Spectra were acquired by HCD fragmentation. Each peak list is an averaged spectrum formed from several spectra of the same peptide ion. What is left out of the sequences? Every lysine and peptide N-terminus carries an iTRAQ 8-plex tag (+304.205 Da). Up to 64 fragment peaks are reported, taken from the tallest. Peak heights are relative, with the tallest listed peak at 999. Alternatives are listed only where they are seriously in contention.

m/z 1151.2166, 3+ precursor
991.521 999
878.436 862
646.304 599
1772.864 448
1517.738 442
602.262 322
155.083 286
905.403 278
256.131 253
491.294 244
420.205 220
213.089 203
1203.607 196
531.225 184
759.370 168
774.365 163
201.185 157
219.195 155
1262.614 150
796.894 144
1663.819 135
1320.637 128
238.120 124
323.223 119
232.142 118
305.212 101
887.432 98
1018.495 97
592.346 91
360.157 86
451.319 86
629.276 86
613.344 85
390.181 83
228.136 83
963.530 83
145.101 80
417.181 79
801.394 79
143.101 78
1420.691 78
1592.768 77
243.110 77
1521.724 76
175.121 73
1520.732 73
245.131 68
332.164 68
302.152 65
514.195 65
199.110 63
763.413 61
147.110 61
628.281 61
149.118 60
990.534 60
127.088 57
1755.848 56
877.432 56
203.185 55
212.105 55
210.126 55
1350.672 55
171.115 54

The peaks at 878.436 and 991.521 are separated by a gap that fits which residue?
The step is 113.085; leucine or isoleucine (L/I) has residue mass 113.084 and matches it.

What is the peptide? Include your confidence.
WTGNDIPDFGNAAP(ox)GTPTGPFIMQPEGMGR, 0.98

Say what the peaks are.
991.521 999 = b6
878.436 862 = b5
646.304 599 = y6
1772.864 448 = unknown
1517.738 442 = y14
602.262 322 = internal PDFGNA
155.083 286 = internal GP
905.403 278 = y8
256.131 253 = internal AAP(ox)
491.294 244 = b1
420.205 220 = y4
213.089 203 = internal PD
1203.607 196 = b8
531.225 184 = internal PDFGN
759.370 168 = y14^2
774.365 163 = y7
201.185 157 = unknown
219.195 155 = unknown
1262.614 150 = y11
796.894 144 = unknown
1663.819 135 = b13
1320.637 128 = unknown
238.120 124 = unknown
323.223 119 = unknown
232.142 118 = y2
305.212 101 = cleaved tag
887.432 98 = unknown
1018.495 97 = y9
592.346 91 = b2
360.157 86 = internal PDF
451.319 86 = unknown
629.276 86 = y6-NH3
613.344 85 = internal PTGPFI
390.181 83 = internal FGNA
228.136 83 = unknown
963.530 83 = a6
145.101 80 = unknown
417.181 79 = internal PDFG
801.394 79 = y15-NH3^2
143.101 78 = unknown
1420.691 78 = y13
1592.768 77 = b12
243.110 77 = internal GNA
1521.724 76 = b11
175.121 73 = y1
1520.732 73 = unknown
245.131 68 = internal PF
332.164 68 = unknown
302.152 65 = internal GPF
514.195 65 = unknown
199.110 63 = internal TP
763.413 61 = b4
147.110 61 = unknown
628.281 61 = y6-H2O
149.118 60 = unknown
990.534 60 = unknown
127.088 57 = internal GP-CO
1755.848 56 = unknown
877.432 56 = unknown
203.185 55 = unknown
212.105 55 = unknown
210.126 55 = unknown
1350.672 55 = b9
171.115 54 = internal TP-CO

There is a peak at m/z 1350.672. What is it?
At m/z 1350.672 the ion is b9, which denotes the first 9 residues (WTGNDIPDF), charge 1+.

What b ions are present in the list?
b1, b2, b4, b5, b6, b8, b9, b11, b12 and b13.

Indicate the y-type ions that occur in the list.
y1, y2, y4, y6, y7, y8, y9, y11, y13 and y14.